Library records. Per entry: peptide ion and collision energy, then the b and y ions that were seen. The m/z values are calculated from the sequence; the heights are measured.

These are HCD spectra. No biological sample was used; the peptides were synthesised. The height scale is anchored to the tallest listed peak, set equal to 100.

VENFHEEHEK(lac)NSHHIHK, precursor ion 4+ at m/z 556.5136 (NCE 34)
Mz=147.113 | rel=100 | id=y1
Mz=229.118 | rel=57 | id=b2
Mz=284.172 | rel=62 | id=y2
Mz=343.161 | rel=17 | id=b3
Mz=397.256 | rel=13 | id=y3
Mz=534.315 | rel=31 | id=y4
Mz=578.608 | rel=59 | id=y13^3
Mz=627.631 | rel=14 | id=y14^3
Mz=665.645 | rel=34 | id=y15^3
Mz=669.837 | rel=21 | id=y10^2
Mz=708.660 | rel=38 | id=y16^3
Mz=798.879 | rel=36 | id=y12^2
Mz=867.409 | rel=29 | id=y13^2
Mz=872.449 | rel=16 | id=y7

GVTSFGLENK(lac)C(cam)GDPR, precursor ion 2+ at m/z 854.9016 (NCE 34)
Mz=157.097 | rel=6 | id=b2
Mz=175.119 | rel=6 | id=y1
Mz=258.145 | rel=3 | id=b3
Mz=272.172 | rel=100 | id=y2
Mz=345.177 | rel=1 | id=b4
Mz=444.220 | rel=2 | id=y4
Mz=918.410 | rel=1 | id=y7
Mz=1047.452 | rel=1 | id=y8
Mz=1217.558 | rel=4 | id=y10

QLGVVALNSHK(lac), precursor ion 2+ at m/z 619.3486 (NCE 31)
Mz=110.071 | rel=55 | id=immonium H
Mz=242.150 | rel=33 | id=b2
Mz=299.171 | rel=100 | id=b3
Mz=356.193 | rel=29 | id=y2
Mz=371.198 | rel=56 | id=y6^2
Mz=398.240 | rel=84 | id=b4
Mz=443.225 | rel=97 | id=y3
Mz=497.308 | rel=16 | id=b5
Mz=555.319 | rel=3 | id=y10^2
Mz=670.352 | rel=32 | id=y5
Mz=741.389 | rel=67 | id=y6
Mz=840.457 | rel=26 | id=y7
Mz=882.504 | rel=28 | id=b9
Mz=939.526 | rel=2 | id=y8
Mz=1109.631 | rel=2 | id=y10

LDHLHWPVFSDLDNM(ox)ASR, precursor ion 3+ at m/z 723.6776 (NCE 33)
Mz=175.119 | rel=52 | id=y1
Mz=229.118 | rel=22 | id=b2
Mz=240.134 | rel=10 | id=b4^2
Mz=333.188 | rel=14 | id=y3
Mz=366.177 | rel=27 | id=b3
Mz=401.703 | rel=32 | id=b6^2
Mz=450.230 | rel=78 | id=b7^2
Mz=479.261 | rel=23 | id=b4
Mz=480.223 | rel=9 | id=y4
Mz=499.764 | rel=43 | id=b8^2
Mz=573.298 | rel=8 | id=b9^2
Mz=594.266 | rel=27 | id=y5
Mz=616.320 | rel=52 | id=b5
Mz=674.328 | rel=13 | id=b11^2
Mz=709.293 | rel=57 | id=y6
Mz=802.399 | rel=100 | id=b6
Mz=822.377 | rel=31 | id=y7
Mz=937.404 | rel=21 | id=y8
Mz=998.521 | rel=30 | id=b8
Mz=1024.436 | rel=46 | id=y9
Mz=1171.505 | rel=50 | id=y10

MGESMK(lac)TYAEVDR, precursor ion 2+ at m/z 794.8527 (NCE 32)
Mz=175.119 | rel=36 | id=y1
Mz=189.069 | rel=36 | id=b2
Mz=290.146 | rel=14 | id=y2
Mz=318.112 | rel=25 | id=b3
Mz=389.214 | rel=16 | id=y3
Mz=405.144 | rel=14 | id=b4
Mz=518.257 | rel=27 | id=y4
Mz=527.264 | rel=5 | id=y8^2
Mz=536.184 | rel=6 | id=b5
Mz=589.294 | rel=35 | id=y5
Mz=592.784 | rel=3 | id=y9^2
Mz=636.300 | rel=1 | id=y10^2
Mz=700.822 | rel=1 | id=y11^2
Mz=729.332 | rel=1 | id=y12^2
Mz=736.300 | rel=4 | id=b6
Mz=752.357 | rel=64 | id=y6
Mz=837.348 | rel=3 | id=b7
Mz=853.405 | rel=100 | id=y7
Mz=1000.411 | rel=1 | id=b8
Mz=1053.521 | rel=67 | id=y8
Mz=1071.448 | rel=1 | id=b9
Mz=1184.562 | rel=24 | id=y9
Mz=1200.491 | rel=1 | id=b10
Mz=1271.594 | rel=26 | id=y10
Mz=1400.636 | rel=2 | id=y11
Mz=1457.658 | rel=8 | id=y12

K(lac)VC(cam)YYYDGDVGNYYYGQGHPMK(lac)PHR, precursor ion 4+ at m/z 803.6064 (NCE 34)
Mz=175.119 | rel=21 | id=y1
Mz=300.192 | rel=16 | id=b2
Mz=312.178 | rel=3 | id=y2
Mz=409.231 | rel=43 | id=y3
Mz=419.224 | rel=3 | id=y6^2
Mz=487.753 | rel=3 | id=y7^2
Mz=516.264 | rel=3 | id=y8^2
Mz=569.268 | rel=2 | id=y13^3
Mz=580.293 | rel=1 | id=y9^2
Mz=608.804 | rel=23 | id=y10^2
Mz=609.347 | rel=8 | id=y4
Mz=690.336 | rel=30 | id=y11^2
Mz=740.387 | rel=3 | id=y5
Mz=771.867 | rel=37 | id=y12^2
Mz=837.440 | rel=100 | id=y6
Mz=853.399 | rel=14 | id=y13^2
Mz=910.420 | rel=8 | id=y14^2
Mz=938.931 | rel=32 | id=y15^2
Mz=974.499 | rel=10 | id=y7
Mz=988.465 | rel=3 | id=y16^2
Mz=1031.520 | rel=23 | id=y8
Mz=1074.489 | rel=2 | id=y18^2
Mz=1121.461 | rel=2 | id=b8
Mz=1159.579 | rel=6 | id=y9
Mz=1216.600 | rel=20 | id=y10
Mz=1379.664 | rel=15 | id=y11
Mz=1542.727 | rel=3 | id=y12

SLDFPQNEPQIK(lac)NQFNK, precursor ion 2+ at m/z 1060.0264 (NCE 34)
Mz=147.113 | rel=27 | id=y1
Mz=201.123 | rel=42 | id=b2
Mz=261.156 | rel=18 | id=y2
Mz=316.150 | rel=90 | id=b3
Mz=408.224 | rel=20 | id=y3
Mz=536.283 | rel=21 | id=y4
Mz=650.326 | rel=24 | id=y5
Mz=850.442 | rel=60 | id=y6
Mz=963.526 | rel=24 | id=y7
Mz=1188.637 | rel=100 | id=y9

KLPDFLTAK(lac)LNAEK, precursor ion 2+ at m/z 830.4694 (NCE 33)
Mz=147.113 | rel=23 | id=y1
Mz=242.186 | rel=23 | id=b2
Mz=276.155 | rel=16 | id=y2
Mz=347.193 | rel=12 | id=y3
Mz=454.266 | rel=6 | id=b4
Mz=461.235 | rel=32 | id=y4
Mz=543.813 | rel=3 | id=b9^2
Mz=574.320 | rel=33 | id=y5
Mz=709.880 | rel=26 | id=y12^2
Mz=714.419 | rel=4 | id=b6
Mz=757.417 | rel=4 | id=b13^2
Mz=774.436 | rel=35 | id=y6
Mz=845.473 | rel=47 | id=y7
Mz=946.520 | rel=100 | id=y8
Mz=1059.604 | rel=42 | id=y9
Mz=1086.619 | rel=4 | id=b9
Mz=1199.703 | rel=4 | id=b10
Mz=1206.673 | rel=37 | id=y10
Mz=1321.700 | rel=30 | id=y11
Mz=1418.753 | rel=98 | id=y12
Mz=1531.837 | rel=5 | id=y13

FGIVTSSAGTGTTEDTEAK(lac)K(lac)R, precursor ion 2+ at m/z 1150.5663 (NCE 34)
Mz=175.119 | rel=26 | id=y1
Mz=205.097 | rel=35 | id=b2
Mz=318.181 | rel=74 | id=b3
Mz=375.235 | rel=18 | id=y2
Mz=646.388 | rel=32 | id=y4
Mz=876.479 | rel=55 | id=y6
Mz=991.505 | rel=21 | id=y7
Mz=1120.548 | rel=22 | id=y8
Mz=1221.596 | rel=31 | id=y9
Mz=1379.665 | rel=65 | id=y11
Mz=1480.713 | rel=19 | id=y12
Mz=1537.734 | rel=100 | id=y13
Mz=1608.771 | rel=39 | id=y14
Mz=1695.803 | rel=41 | id=y15
Mz=1782.835 | rel=31 | id=y16
Mz=1883.883 | rel=21 | id=y17

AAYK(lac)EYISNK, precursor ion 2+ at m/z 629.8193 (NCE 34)
Mz=143.081 | rel=22 | id=b2
Mz=147.113 | rel=75 | id=y1
Mz=261.156 | rel=26 | id=y2
Mz=306.145 | rel=8 | id=b3
Mz=348.188 | rel=91 | id=y3
Mz=461.272 | rel=37 | id=y4
Mz=477.251 | rel=12 | id=y7^2
Mz=506.261 | rel=7 | id=b4
Mz=558.782 | rel=23 | id=y8^2
Mz=624.335 | rel=51 | id=y5
Mz=635.304 | rel=7 | id=b5
Mz=753.378 | rel=100 | id=y6
Mz=798.367 | rel=4 | id=b6
Mz=953.494 | rel=74 | id=y7
Mz=1112.526 | rel=15 | id=b9
Mz=1116.557 | rel=34 | id=y8
Mz=1187.594 | rel=4 | id=y9